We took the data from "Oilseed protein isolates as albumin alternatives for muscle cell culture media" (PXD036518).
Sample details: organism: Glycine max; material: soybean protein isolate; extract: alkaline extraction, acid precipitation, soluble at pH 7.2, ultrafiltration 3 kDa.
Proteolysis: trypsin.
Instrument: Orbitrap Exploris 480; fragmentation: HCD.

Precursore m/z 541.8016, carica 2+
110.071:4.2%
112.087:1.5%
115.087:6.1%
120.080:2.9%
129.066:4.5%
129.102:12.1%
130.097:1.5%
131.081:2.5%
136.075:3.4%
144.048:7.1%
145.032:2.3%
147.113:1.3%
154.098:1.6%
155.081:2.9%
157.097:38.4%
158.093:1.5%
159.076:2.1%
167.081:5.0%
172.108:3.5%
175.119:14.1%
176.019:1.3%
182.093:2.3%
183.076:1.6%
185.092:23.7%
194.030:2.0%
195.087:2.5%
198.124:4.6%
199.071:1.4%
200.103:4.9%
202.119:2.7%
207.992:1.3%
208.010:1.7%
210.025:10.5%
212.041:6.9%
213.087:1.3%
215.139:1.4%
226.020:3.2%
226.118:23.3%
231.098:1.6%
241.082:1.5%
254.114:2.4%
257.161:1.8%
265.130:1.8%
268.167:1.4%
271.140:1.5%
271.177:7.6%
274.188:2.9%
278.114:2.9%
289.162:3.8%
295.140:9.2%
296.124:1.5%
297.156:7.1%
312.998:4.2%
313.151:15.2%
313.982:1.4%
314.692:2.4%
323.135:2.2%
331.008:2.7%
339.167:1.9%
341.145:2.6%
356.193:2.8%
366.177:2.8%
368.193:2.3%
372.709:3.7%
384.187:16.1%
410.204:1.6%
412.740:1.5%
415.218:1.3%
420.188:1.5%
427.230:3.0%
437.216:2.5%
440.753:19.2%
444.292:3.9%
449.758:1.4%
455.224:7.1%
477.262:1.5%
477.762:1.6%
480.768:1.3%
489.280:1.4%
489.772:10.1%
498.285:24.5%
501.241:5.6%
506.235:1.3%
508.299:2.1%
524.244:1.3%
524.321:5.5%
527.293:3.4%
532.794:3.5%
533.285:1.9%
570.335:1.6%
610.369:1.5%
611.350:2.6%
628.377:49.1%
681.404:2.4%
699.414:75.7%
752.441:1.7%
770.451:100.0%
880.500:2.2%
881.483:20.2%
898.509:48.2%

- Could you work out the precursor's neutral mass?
  Neutral mass = 2 × (m/z − 1.00728) = 1081.589 Da.

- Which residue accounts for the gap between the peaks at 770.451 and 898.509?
  Difference 128.058, in line with glutamine (Q) (residue mass 128.059).

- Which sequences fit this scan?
  SPQAASPGLVR (99%)

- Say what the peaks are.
  112.087 -> imm. R-NH3, 131.081 -> AS-CO internal, 155.081 -> PG internal, 157.097 -> a(2), 158.093 -> y(1)-NH3, 159.076 -> AS internal, 167.081 -> b(2)-H2O, 172.108 -> QA-CO internal, 175.119 -> y(1), 185.092 -> b(2), 198.124 -> PQ-CO internal, 200.103 -> QA internal, 226.118 -> PQ internal, 257.161 -> y(2)-NH3, 268.167 -> PGL internal, 271.140 -> QAA internal, 271.177 -> y(5)(2+), 274.188 -> y(2), 295.140 -> b(3)-H2O, 296.124 -> b(3)-NH3, 297.156 -> PQA internal, 313.151 -> b(3), 314.692 -> y(6)(2+), 356.193 -> a(4), 366.177 -> b(4)-H2O, 368.193 -> PQAA internal, 384.187 -> b(4), 427.230 -> a(5), 437.216 -> b(5)-H2O, 440.753 -> y(9)-H2O(2+), 444.292 -> y(4), 449.758 -> y(9)(2+), 455.224 -> b(5), 489.280 -> y(10)-H2O(2+), 489.772 -> y(10)-NH3(2+), 498.285 -> y(10)(2+), 524.244 -> b(6)-H2O, 524.321 -> y(5)-NH3, 532.794 -> parent-H2O(2+), 533.285 -> parent-NH3(2+), 610.369 -> y(6)-H2O, 611.350 -> y(6)-NH3, 628.377 -> y(6), 681.404 -> y(7)-H2O, 699.414 -> y(7), 752.441 -> y(8)-H2O, 770.451 -> y(8), 880.500 -> y(9)-H2O, 881.483 -> y(9)-NH3, 898.509 -> y(9)